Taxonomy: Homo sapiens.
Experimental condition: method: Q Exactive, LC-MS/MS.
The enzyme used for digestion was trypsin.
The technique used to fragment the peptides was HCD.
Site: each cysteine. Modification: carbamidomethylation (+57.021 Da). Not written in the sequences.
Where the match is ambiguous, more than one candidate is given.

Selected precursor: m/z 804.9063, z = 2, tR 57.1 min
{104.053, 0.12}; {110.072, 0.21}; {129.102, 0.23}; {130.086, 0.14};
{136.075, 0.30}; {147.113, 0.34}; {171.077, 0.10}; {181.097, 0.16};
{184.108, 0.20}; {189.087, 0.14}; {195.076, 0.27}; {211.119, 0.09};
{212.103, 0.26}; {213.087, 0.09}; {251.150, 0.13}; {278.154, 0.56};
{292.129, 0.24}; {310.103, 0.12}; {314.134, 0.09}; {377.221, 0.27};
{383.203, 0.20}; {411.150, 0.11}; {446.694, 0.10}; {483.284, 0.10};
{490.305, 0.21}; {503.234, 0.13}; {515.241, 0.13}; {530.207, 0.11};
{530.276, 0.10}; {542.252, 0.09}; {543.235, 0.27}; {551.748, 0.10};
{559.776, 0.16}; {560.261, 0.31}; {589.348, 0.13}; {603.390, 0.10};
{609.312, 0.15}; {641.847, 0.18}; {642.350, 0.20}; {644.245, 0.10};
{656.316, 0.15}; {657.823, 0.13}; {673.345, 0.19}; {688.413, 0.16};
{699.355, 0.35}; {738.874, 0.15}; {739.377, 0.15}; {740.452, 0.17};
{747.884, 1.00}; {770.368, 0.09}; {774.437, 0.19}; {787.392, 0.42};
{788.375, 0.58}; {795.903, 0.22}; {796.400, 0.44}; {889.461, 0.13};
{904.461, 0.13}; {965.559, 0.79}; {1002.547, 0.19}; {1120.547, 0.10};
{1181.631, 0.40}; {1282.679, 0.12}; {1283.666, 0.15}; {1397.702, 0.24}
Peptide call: NPN[+0.9840]TSEPQHLLVMK (0.99)
Mods: deamidation on N3
Precursor mass error: +0.2 ppm
Cleavages seen: 11 of 13
Residues the ladder does not order: S5-E6, P7-Q8
Fragment annotation:
y1: 147.113
y2: 278.154
y3: 377.221
y4: 490.305
y5: 603.390
y6: 740.452
y8: 965.559
y8 2+: 483.284
y10: 1181.631
y11: 1282.679
y11 2+: 641.847
y12: 1397.702
y12 2+: 699.355
y13 2+: 747.884
b2: 212.103
b6: 644.245
b10 2+: 560.261
y1-H2O: 129.102
y1-NH3: 130.086
y13-H2O 2+: 738.874
y13-NH3 2+: 739.377
b2-NH3: 195.076
b3-NH3: 310.103
b4-NH3: 411.150
b10-NH3 2+: 551.748
b12-NH3 2+: 657.823
a2: 184.108
p-H2O 2+: 795.903
p-NH3 2+: 796.400
internal TS-H2O: 171.077
internal TS: 189.087
internal PN[+0.9840]: 213.087
internal HL: 251.150
internal PN[+0.9840]T: 314.134
internal PN[+0.9840]TSE: 530.207
internal PQHLL: 589.348
internal PQHLLV: 688.413
Imm-M: 104.053
Imm-H: 110.072
y11 2+ M+1: 642.350